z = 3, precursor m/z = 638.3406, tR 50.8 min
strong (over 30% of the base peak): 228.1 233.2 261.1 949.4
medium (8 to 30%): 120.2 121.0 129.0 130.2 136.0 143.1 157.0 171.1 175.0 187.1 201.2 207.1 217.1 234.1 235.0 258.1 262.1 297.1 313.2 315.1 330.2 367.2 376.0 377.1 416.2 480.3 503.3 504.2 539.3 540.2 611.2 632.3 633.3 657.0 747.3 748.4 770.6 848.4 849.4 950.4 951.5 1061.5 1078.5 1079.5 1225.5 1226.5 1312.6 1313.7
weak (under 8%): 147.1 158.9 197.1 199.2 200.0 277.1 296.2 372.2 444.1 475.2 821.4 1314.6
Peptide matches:
  EALAEHADLKSM[Oxidation]VELIK, high
PTMs: oxidation on M12; Chemical formula: C83H141N21O28S; Calculated mass: 1911.9976 Da; Error: +1.3 ppm; Bond coverage: 5 of 16; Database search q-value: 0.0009; From protein: Homeodomain-interacting protein kinase 4 (HIPK4, Q8NE63)
Peak identities: 129.0 y1-H2O, 147.1 y1, 201.2 b2, 296.2 b3-H2O, 367.2 b4-H2O, 539.3 y9(2+), 540.2 b10(2+), 657.0 b12(2+), 1078.5 b10, 1079.5 b10 iso1, 1312.6 b12, 1313.7 b12 iso1

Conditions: The sample is from Homo sapiens. The sample: strain: P3HR-1 ZHT/RHT (Burkitt lymphoma B cell line, type II EBV); material: cells; genotype: doxycycline-inducible HA-tagged EBV ORF; treatment: lytic induction (4-hydroxytamoxifen 400 nM and sodium butyrate 500 µM) plus doxycycline 5 µg/ml bait induction; time: 24 h lytic induction, 15 h doxycycline; medium: RPMI-1640 with 10% FBS; extract: anti-HA affinity purification, HA peptide elution. Digestion was done with trypsin. These are HCD spectra acquired on Orbitrap Fusion Lumos. Low-resolution MS/MS; allow 0.5 m/z on fragment masses.